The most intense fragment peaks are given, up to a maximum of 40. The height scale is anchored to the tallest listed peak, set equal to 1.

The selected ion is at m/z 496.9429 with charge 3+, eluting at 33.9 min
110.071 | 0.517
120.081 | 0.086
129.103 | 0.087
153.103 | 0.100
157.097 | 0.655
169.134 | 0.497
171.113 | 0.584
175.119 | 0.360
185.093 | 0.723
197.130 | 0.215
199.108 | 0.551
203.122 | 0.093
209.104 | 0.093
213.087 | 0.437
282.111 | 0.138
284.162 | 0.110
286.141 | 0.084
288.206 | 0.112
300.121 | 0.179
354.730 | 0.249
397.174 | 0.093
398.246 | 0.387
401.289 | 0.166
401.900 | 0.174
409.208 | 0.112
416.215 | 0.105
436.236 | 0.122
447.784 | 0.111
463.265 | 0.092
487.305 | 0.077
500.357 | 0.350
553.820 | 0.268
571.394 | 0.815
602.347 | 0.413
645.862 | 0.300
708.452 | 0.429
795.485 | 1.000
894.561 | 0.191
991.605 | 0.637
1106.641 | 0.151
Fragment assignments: 110.071 = Imm-H; 157.097 = int(PS-CO); 169.134 = int(PV-CO); 171.113 = a2; 175.119 = y1; 185.093 = int(PS); 197.130 = int(PV); 199.108 = b2; 209.104 = int(HA); 213.087 = int(PD); 282.111 = int(SPD-H2O); 284.162 = int(PVS); 286.141 = b3; 288.206 = y2; 300.121 = int(SPD); 354.730 = y6++; 397.174 = int(PSPD); 398.246 = y7++; 401.289 = y3; 401.900 = y11+++; 409.208 = int(PDPV); 447.784 = y8++; 463.265 = y13+++; 487.305 = y9-H2O++; 500.357 = y4; 553.820 = y10++; 571.394 = y5; 602.347 = y11++; 645.862 = y12++; 708.452 = y6; 795.485 = y7; 894.561 = y8; 991.605 = y9; 1106.641 = y10
First choice: TPSPDPVSHAVLLR - 99%
Chemical formula: C66H109N19O20
Calculated monoisotopic mass: 1487.8096 Da
Bond coverage: 13 of 13
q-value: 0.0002
Precursor neutral mass: 1487.807 Da
Residues whose order the peaks leave open: none

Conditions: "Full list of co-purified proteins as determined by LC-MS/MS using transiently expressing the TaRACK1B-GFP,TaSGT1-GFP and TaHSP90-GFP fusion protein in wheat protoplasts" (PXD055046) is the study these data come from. The sample was sourced from Triticum aestivum. The sample: material: protoplasts; genotype: transient expression of TaSGT1-GFP; treatment: bait TaSGT1-GFP; time: 16 h after transfection; extract: immunoprecipitation eluate. Digest: trypsin. Fragmentation method: HCD.